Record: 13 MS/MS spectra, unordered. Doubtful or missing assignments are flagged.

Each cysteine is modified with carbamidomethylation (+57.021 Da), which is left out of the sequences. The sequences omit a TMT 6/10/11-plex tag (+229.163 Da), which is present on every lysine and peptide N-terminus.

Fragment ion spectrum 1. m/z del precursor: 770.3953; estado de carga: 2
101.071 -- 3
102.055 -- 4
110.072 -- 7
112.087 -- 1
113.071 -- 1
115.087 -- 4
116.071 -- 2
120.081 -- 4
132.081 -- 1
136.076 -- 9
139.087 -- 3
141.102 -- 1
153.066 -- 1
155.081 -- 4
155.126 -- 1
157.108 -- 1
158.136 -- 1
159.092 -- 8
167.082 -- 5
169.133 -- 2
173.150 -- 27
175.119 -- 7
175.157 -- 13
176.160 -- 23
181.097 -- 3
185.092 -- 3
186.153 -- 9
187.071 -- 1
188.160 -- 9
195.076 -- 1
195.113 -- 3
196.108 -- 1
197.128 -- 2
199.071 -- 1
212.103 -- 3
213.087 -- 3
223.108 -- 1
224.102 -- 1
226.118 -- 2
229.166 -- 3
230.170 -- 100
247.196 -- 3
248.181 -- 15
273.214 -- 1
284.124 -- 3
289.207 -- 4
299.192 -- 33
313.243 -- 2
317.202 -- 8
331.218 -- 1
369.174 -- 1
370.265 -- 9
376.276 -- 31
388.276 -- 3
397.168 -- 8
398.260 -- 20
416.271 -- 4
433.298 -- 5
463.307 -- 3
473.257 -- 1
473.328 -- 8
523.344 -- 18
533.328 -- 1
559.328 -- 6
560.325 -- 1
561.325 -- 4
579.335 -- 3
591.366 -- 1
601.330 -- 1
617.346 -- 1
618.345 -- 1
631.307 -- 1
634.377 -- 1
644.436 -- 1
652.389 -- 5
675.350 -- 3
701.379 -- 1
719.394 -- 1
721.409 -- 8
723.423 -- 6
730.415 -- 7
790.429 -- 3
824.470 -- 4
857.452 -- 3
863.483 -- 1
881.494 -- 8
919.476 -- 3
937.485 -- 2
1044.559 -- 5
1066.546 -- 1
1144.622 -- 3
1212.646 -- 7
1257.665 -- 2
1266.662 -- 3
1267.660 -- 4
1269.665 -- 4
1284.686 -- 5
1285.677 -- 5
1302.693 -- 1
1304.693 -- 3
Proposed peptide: S(+79.97)VYGTAEFK
Conf.: firm
Modifications: phosphorylation on S1
Taxon: Homo sapiens
Neutral mass: 1538.776 Da
Stretches of unproven order: none
Peaks accounted for:
  102.055 imm(E)
  120.081 imm(F)
  136.076 imm(Y)
  230.170 tag ion
  369.174 a1
  376.276 y1
  397.168 b1
  398.260 b2-H3PO4
  523.344 y2
  561.325 b3-H3PO4
  618.345 b4-H3PO4
  631.307 a3
  634.377 y3-H2O
  652.389 y3
  719.394 b5-H3PO4
  721.409 precursor-H3PO4++
  723.423 y4
  790.429 b6-H3PO4
  824.470 y5
  863.483 y6-H2O
  881.494 y6
  919.476 b7-H3PO4
  1044.559 y7
  1066.546 b8-H3PO4

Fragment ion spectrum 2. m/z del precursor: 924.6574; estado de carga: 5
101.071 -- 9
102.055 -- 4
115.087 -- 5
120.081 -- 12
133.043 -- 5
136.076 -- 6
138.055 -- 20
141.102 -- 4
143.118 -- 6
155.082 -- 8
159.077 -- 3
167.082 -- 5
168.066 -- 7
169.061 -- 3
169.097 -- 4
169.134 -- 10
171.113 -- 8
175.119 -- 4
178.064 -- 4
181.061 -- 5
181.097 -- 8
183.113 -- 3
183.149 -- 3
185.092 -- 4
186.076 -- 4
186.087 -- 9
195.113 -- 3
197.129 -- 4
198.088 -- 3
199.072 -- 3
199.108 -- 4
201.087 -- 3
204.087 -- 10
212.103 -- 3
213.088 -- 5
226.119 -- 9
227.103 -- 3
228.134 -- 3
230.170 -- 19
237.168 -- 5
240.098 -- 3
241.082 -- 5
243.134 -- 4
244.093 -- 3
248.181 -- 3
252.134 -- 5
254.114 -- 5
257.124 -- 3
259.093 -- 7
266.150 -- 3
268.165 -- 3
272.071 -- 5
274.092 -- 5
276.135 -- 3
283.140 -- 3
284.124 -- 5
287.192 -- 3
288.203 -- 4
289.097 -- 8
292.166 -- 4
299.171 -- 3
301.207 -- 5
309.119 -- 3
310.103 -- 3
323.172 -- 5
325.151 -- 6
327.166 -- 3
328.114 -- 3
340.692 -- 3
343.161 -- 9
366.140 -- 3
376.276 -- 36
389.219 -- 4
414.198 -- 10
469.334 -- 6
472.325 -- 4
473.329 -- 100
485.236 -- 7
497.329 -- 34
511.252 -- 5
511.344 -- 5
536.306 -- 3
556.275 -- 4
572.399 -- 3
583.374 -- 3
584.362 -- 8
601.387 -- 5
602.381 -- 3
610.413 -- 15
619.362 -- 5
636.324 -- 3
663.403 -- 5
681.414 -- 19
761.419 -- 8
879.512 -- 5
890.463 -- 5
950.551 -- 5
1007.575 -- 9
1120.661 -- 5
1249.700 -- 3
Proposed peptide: no reliable match
Neutral mass: 4618.251 Da

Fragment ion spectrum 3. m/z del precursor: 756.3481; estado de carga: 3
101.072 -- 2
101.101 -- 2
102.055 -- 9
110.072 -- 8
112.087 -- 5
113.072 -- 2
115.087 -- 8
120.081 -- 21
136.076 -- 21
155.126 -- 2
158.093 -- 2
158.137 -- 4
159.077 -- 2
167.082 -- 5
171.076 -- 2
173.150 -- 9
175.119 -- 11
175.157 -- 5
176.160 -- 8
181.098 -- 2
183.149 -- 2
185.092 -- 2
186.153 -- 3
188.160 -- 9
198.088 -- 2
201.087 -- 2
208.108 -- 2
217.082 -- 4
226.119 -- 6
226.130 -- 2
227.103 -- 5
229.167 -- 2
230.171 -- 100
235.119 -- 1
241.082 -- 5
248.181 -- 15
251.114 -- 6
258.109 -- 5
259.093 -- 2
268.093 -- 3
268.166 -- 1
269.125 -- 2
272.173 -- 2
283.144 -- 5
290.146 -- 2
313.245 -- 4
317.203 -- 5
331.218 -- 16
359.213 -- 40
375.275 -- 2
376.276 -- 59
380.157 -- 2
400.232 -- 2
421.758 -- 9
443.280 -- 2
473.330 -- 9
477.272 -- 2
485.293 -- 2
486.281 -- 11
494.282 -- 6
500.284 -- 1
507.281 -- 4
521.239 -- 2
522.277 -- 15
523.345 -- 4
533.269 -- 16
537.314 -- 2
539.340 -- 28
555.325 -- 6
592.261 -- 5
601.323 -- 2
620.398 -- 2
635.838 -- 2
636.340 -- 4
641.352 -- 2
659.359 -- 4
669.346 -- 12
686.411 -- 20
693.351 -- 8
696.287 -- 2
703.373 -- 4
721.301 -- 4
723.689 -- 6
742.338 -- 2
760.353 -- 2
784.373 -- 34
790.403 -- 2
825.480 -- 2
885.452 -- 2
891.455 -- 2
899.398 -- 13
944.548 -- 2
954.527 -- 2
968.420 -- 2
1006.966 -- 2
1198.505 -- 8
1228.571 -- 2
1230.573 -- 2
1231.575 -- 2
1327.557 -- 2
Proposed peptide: EYFDDS(+79.97)TEERFYK
Conf.: good
Modifications: phosphorylation on S6
Taxon: Homo sapiens
Neutral mass: 2266.022 Da
Stretches of unproven order: T7-E8
Peaks accounted for:
  102.055 imm(E)
  112.087 imm(R-NH3)
  120.081 imm(F)
  136.076 imm(Y)
  230.171 tag ion
  241.082 internal EE-H2O
  259.093 internal EE
  331.218 a1
  359.213 b1
  376.276 y1
  421.758 y4++
  477.272 y5-H2O++
  486.281 y5++
  494.282 a2
  522.277 b2
  539.340 y2
  601.323 y7++
  635.838 y8-H3PO4++
  641.352 a3
  669.346 b3
  686.411 y3
  693.351 y9-H3PO4++
  723.689 precursor-H3PO4+++
  742.338 y9++
  784.373 b4
  825.480 y4-NH3
  899.398 b5
  954.527 y5-NH3
  968.420 b6-H3PO4
  1198.505 b8-H3PO4
  1327.557 b9-H3PO4

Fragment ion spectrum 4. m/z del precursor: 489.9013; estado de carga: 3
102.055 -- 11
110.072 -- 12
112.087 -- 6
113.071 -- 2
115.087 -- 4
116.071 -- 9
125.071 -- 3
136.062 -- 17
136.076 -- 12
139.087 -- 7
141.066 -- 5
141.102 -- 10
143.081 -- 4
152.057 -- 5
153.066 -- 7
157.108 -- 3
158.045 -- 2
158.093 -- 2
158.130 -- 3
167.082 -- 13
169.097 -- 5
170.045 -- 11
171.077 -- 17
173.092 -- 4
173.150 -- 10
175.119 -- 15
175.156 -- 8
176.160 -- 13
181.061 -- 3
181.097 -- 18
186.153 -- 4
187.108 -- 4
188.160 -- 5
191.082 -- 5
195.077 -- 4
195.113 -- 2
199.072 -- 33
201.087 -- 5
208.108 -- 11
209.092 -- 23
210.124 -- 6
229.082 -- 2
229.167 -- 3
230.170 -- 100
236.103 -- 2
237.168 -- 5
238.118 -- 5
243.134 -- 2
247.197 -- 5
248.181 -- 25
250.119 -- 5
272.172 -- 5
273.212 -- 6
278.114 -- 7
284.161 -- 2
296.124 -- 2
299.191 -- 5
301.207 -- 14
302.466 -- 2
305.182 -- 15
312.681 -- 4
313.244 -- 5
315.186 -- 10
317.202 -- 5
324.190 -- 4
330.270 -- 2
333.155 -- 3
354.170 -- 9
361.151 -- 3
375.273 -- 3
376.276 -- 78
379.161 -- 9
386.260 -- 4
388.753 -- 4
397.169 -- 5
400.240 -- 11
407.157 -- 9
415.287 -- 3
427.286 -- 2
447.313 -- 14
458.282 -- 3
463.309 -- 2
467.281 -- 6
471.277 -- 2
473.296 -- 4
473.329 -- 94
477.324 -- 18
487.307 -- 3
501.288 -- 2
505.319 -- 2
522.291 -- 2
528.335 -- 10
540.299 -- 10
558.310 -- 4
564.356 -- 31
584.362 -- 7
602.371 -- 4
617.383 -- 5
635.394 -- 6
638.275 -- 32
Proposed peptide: unidentified
Neutral mass: 1466.682 Da

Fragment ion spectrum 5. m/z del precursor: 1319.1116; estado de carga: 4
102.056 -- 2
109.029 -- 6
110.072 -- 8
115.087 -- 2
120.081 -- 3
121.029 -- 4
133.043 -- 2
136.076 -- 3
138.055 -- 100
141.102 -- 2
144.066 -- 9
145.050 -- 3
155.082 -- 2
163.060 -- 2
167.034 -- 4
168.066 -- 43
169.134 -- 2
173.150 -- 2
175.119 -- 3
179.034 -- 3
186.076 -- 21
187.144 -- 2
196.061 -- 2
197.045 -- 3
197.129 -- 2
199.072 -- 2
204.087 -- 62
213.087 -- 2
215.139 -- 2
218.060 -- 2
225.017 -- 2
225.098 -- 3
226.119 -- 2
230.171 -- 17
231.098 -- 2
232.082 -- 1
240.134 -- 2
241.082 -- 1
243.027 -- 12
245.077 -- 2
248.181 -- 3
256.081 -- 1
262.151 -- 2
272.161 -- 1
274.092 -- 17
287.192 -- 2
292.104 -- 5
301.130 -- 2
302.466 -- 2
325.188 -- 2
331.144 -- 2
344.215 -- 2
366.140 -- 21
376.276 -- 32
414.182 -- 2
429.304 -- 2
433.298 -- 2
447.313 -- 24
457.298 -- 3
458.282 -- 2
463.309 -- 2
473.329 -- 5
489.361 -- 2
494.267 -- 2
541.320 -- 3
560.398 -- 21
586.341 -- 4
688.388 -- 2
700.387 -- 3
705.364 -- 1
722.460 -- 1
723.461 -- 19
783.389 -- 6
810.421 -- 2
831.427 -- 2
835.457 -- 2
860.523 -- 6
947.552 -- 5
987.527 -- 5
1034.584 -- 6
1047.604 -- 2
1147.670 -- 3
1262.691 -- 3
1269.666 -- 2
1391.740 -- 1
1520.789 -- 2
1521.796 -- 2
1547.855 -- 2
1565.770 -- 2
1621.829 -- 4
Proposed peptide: no peptide assigned
Neutral mass: 5272.417 Da

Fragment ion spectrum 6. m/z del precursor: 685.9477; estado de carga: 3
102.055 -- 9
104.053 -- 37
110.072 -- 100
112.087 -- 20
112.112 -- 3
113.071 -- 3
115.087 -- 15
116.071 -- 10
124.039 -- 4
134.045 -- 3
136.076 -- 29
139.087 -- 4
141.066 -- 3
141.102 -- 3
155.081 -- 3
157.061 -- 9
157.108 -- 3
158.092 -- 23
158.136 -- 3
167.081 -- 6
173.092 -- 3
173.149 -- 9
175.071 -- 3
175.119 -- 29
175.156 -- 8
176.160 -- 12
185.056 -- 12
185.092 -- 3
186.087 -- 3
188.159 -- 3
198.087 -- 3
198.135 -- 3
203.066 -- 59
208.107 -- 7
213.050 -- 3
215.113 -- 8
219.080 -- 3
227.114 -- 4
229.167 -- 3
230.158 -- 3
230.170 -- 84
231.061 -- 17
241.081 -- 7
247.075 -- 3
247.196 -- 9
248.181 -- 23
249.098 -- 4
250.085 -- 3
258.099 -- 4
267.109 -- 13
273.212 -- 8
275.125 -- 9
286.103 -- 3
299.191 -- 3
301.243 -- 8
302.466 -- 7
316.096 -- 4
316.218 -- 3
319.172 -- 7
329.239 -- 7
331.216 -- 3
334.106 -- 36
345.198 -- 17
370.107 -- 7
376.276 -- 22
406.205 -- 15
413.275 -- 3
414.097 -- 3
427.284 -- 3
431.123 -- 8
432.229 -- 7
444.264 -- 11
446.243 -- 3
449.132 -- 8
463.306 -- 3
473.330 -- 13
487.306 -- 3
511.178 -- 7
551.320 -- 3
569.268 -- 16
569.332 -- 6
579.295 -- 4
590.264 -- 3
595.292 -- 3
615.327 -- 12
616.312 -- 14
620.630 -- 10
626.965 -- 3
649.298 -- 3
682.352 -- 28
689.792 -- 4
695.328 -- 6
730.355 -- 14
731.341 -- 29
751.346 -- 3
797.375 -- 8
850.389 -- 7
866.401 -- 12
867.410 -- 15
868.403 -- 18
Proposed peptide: DSYS(+79.97)SSRS(+79.97)DLYSSGR
Conf.: tentative
Other contenders: DSYSS(+79.97)SRS(+79.97)DLYSSGR (speculative); DSYSSS(+79.97)RS(+79.97)DLYSSGR (speculative); DSYS(+79.97)SS(+79.97)RSDLYSSGR (speculative)
The fragments leave the site open.
Taxon: Homo sapiens
Neutral mass: 2054.821 Da
Peaks accounted for for the first candidate:
  112.087 imm(R-NH3)
  136.076 imm(Y)
  157.108 y1-H2O
  158.092 y1-NH3
  175.119 y1
  215.113 y2-NH3
  230.170 tag ion
  319.172 y3
  345.198 b1
  406.205 y4
  432.229 b2
  569.268 y5
  595.292 b3
  682.352 y6
  751.346 b5-H3PO4
  797.375 y7
  866.401 y8-H3PO4

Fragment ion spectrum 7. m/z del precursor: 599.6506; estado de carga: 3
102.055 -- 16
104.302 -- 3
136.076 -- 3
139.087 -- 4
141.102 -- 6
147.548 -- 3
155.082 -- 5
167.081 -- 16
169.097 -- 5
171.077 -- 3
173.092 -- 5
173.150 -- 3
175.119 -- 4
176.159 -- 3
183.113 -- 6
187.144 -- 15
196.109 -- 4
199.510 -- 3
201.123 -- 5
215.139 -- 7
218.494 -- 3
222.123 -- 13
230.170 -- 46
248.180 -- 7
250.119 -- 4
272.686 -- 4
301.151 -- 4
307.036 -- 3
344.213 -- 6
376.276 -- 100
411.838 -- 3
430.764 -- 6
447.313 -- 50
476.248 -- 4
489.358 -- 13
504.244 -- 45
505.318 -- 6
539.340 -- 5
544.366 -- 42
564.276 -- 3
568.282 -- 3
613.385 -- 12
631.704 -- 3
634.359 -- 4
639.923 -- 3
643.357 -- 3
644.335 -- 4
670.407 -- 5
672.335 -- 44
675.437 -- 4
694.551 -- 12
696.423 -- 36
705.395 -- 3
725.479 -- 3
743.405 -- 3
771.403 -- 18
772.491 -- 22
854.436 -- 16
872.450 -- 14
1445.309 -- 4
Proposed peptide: NCPAVTLTS(+79.97)PAK
Conf.: good
Other contenders: NCPAVTLT(+79.97)SPAK (speculative)
The fragments leave the site open.
Modifications: phosphorylation on S9
Taxon: Homo sapiens
Neutral mass: 1795.930 Da
Stretches of unproven order: P3-A4, L7-S9
Peaks accounted for for the first candidate:
  141.102 internal PA-CO
  169.097 internal PA
  183.113 internal VT-H2O
  187.144 internal TL-CO
  201.123 internal VT
  215.139 internal TL
  230.170 tag ion
  272.686 y3++
  344.213 b1
  376.276 y1
  447.313 y2
  476.248 a2
  504.244 b2
  544.366 y3
  613.385 y4-H3PO4
  644.335 a4
  672.335 b4
  743.405 a5
  771.403 b5
  854.436 b6-H2O
  872.450 b6

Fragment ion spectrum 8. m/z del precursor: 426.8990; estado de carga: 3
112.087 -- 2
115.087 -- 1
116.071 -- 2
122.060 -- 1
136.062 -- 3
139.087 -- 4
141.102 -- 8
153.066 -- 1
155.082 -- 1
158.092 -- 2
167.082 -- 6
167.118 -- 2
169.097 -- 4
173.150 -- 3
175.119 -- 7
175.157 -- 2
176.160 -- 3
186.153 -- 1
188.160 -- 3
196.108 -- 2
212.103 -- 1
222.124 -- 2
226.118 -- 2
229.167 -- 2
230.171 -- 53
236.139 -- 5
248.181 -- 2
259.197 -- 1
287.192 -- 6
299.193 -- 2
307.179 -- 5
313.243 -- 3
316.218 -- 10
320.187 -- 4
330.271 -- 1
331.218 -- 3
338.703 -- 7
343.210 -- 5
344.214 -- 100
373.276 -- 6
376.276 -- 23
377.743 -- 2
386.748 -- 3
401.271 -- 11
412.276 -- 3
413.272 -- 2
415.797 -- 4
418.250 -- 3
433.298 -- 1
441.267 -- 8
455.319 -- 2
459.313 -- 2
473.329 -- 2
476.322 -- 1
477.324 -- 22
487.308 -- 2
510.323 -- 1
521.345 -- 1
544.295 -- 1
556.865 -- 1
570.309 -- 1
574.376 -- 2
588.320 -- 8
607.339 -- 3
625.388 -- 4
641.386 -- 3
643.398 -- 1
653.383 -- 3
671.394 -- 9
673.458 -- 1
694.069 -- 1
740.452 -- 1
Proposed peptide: GGPPS(+79.97)PTK
Conf.: firm
Modifications: phosphorylation on S5
Taxon: Homo sapiens
Neutral mass: 1277.675 Da
Stretches of unproven order: P4-S5
Peaks accounted for:
  155.082 internal GP
  230.171 tag ion
  259.197 a1
  287.192 b1
  316.218 a2
  344.214 b2
  376.276 y1
  413.272 a3
  441.267 b3
  459.313 y2-H2O
  477.324 y2
  574.376 y3
  607.339 b5-H3PO4
  643.398 y4-H3PO4
  740.452 y5-H3PO4

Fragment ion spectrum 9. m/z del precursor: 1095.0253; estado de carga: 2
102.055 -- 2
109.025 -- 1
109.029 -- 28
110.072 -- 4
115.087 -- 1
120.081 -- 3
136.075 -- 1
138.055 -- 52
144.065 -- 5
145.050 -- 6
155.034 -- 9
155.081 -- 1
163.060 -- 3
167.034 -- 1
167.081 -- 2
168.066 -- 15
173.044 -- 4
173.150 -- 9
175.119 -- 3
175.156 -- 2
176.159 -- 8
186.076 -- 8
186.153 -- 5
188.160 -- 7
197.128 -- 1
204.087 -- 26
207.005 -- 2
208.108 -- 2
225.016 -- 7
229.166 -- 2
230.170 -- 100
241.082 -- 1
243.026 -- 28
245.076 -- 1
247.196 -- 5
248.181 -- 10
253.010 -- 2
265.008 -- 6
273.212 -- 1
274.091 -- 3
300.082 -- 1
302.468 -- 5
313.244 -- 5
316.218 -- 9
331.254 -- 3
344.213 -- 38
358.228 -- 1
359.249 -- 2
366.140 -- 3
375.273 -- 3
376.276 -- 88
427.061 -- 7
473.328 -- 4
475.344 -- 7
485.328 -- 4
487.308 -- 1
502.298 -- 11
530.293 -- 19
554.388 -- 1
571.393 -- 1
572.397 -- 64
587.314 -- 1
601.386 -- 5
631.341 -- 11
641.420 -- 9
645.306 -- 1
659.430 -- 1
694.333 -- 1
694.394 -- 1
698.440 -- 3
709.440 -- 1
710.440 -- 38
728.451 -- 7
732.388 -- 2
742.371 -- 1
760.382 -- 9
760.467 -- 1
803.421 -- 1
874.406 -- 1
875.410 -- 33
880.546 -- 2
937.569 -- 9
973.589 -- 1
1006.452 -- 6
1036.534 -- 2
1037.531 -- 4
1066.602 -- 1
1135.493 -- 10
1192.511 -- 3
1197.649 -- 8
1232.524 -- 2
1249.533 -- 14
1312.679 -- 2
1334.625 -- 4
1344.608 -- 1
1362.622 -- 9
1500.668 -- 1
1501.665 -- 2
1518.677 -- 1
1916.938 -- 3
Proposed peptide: unidentified
Neutral mass: 2188.036 Da

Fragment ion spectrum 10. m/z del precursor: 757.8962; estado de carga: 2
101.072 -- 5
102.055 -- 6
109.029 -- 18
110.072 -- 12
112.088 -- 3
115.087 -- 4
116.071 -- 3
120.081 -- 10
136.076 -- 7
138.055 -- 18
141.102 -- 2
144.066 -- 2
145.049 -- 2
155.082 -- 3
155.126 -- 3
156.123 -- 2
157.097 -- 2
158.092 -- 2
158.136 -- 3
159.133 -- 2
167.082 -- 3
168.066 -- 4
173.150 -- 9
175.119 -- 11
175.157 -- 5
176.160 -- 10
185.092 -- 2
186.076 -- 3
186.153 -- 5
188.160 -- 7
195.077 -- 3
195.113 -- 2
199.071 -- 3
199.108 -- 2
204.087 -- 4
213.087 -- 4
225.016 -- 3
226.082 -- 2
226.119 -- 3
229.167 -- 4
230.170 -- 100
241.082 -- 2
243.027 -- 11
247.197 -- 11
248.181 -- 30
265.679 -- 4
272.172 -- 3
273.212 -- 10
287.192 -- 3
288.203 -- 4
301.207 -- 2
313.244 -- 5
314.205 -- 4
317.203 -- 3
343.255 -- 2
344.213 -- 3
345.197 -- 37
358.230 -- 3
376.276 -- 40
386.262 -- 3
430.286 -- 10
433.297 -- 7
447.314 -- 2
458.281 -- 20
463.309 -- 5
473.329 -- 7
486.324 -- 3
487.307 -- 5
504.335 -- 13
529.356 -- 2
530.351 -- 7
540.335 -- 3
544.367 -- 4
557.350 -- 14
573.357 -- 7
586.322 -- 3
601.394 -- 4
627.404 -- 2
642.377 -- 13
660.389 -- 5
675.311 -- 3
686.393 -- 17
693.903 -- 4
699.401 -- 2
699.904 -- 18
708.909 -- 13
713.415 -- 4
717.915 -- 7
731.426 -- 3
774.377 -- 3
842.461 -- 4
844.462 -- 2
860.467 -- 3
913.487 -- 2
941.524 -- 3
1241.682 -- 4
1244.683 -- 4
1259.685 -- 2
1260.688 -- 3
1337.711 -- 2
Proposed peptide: DIVEASS(+79.97)QK
Conf.: good
Modifications: phosphorylation on S7
Taxon: Homo sapiens
Neutral mass: 1513.778 Da
Stretches of unproven order: A5-S6
Peaks accounted for:
  101.072 imm(Q)
  102.055 imm(E)
  230.170 tag ion
  317.203 a1
  345.197 b1
  376.276 y1
  430.286 a2
  458.281 b2
  486.324 y2-H2O
  487.307 y2-NH3
  504.335 y2
  529.356 a3
  557.350 b3
  573.357 y3-H3PO4
  660.389 y4-H3PO4
  686.393 b4
  708.909 precursor-H3PO4++
  731.426 y5-H3PO4
  844.462 b6
  860.467 y6-H3PO4
  913.487 b7-H3PO4

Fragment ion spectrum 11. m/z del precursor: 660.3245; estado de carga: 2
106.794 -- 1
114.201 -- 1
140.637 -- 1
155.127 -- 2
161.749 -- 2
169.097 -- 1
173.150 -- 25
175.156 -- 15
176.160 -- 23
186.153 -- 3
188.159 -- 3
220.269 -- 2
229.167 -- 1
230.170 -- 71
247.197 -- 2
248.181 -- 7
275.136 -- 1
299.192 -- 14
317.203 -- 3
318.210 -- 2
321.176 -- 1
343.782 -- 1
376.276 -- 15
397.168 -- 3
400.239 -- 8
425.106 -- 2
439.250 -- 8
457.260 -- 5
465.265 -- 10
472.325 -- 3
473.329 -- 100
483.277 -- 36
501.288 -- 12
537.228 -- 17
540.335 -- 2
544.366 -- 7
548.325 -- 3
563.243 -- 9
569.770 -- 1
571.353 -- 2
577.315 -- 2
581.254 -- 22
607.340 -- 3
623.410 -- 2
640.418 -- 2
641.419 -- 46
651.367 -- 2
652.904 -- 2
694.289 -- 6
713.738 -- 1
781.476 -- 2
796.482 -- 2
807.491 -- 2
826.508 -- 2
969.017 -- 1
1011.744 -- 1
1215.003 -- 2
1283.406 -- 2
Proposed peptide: S(+79.97)TT(+79.97)PAPK
Conf.: fair
Other contenders: ST(+79.97)T(+79.97)PAPK (speculative)
The fragments leave the site open.
Taxon: Homo sapiens
Neutral mass: 1318.634 Da
Peaks accounted for for the first candidate:
  230.170 tag ion
  376.276 y1
  397.168 b1
  400.239 b2-H3PO4
  473.329 y2
  544.366 y3
  581.254 b3-H3PO4
  623.410 y4-H2O
  641.419 y4

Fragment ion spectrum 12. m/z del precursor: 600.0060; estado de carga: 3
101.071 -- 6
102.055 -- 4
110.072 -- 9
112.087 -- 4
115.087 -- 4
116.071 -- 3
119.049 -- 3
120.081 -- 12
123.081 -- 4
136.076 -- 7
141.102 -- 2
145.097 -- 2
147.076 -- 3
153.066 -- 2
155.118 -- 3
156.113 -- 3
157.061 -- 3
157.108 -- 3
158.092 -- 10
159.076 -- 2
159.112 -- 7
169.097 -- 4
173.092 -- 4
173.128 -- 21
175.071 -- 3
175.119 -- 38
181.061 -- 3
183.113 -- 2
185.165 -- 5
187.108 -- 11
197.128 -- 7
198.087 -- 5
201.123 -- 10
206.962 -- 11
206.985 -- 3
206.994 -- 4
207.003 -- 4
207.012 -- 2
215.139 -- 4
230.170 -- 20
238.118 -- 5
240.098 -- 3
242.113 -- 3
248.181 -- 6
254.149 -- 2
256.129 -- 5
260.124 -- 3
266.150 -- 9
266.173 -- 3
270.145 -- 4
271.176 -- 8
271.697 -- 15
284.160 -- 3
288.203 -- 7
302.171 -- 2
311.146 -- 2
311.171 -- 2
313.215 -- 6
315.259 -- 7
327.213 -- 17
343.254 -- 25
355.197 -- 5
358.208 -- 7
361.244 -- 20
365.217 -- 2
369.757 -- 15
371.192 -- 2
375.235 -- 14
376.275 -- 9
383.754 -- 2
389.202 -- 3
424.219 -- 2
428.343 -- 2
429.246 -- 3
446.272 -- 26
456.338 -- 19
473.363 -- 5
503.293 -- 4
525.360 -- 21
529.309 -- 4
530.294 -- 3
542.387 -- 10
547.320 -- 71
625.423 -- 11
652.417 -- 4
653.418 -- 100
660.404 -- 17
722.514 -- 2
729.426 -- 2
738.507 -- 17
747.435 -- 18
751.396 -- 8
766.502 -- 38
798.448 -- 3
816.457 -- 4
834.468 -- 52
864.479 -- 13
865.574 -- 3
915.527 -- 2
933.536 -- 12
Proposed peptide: LIS(+79.97)QIVSSITASLR isolated at M+1
Conf.: firm
Modifications: phosphorylation on S3
Neutral mass: 1796.996 Da (M+1 peak)
Stretches of unproven order: S3-Q4
Peaks accounted for:
  101.071 imm(Q)
  112.087 imm(R-NH3)
  145.097 internal TA-CO
  147.076 internal SS-CO
  157.061 internal SS-H2O
  157.108 y1-H2O
  158.092 y1-NH3
  159.076 internal AS
  159.112 internal VS-CO
  169.097 internal VS-H2O
  173.092 internal TA
  173.128 internal SI-CO
  175.071 internal SS
  175.119 y1
  183.113 internal SI-H2O
  187.108 internal VS
  197.128 internal IT-H2O
  201.123 internal SI
  215.139 internal IT
  230.170 tag ion
  242.113 internal TAS-H2O
  260.124 internal TAS
  271.176 y2-NH3
  284.160 internal SIT-H2O
  288.203 y2
  302.171 internal SIT
  315.259 a1
  343.254 b1
  358.208 y3-NH3
  365.217 y7-H2O++
  375.235 y3
  389.202 internal SSIT
  428.343 a2
  429.246 y4-NH3
  446.272 y4
  456.338 b2
  525.360 b3-H3PO4
  529.309 y5-H2O
  530.294 y5-NH3
  547.320 y5
  653.418 b4-H3PO4
  660.404 y6
  729.426 y7-H2O
  747.435 y7
  751.396 b4
  766.502 b5-H3PO4
  816.457 y8-H2O
  834.468 y8
  864.479 b5
  865.574 b6-H3PO4
  915.527 y9-H2O
  933.536 y9

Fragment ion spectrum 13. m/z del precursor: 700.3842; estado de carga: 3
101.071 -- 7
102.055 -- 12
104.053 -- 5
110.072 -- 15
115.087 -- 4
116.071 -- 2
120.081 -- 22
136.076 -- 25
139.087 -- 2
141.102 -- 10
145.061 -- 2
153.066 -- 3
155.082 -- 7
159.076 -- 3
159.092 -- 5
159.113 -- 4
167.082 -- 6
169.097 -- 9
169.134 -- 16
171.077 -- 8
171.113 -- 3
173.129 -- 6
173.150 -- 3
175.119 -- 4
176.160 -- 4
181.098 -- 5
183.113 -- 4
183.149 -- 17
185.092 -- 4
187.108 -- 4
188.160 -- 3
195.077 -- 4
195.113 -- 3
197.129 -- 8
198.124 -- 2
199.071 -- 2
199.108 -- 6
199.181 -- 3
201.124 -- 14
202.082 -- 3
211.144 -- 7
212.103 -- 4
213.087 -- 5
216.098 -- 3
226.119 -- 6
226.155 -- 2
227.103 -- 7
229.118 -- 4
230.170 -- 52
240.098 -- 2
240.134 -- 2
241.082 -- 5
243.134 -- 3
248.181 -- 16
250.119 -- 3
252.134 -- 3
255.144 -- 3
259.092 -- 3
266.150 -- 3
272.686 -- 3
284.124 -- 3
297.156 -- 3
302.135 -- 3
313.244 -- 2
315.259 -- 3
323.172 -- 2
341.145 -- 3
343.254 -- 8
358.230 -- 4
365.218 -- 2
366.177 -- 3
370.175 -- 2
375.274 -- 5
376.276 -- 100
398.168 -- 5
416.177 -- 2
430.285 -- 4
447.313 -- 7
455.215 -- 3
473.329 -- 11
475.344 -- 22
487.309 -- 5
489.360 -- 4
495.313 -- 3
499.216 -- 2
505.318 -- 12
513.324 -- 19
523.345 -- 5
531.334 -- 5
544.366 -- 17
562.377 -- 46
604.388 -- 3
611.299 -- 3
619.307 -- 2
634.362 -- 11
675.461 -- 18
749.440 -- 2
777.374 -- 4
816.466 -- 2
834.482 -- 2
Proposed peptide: none found
Neutral mass: 2098.131 Da

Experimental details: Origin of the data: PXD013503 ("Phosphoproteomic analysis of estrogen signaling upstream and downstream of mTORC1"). Taxonomy: Homo sapiens. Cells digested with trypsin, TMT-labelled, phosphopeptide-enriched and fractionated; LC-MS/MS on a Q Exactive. Spectrometer: Q Exactive.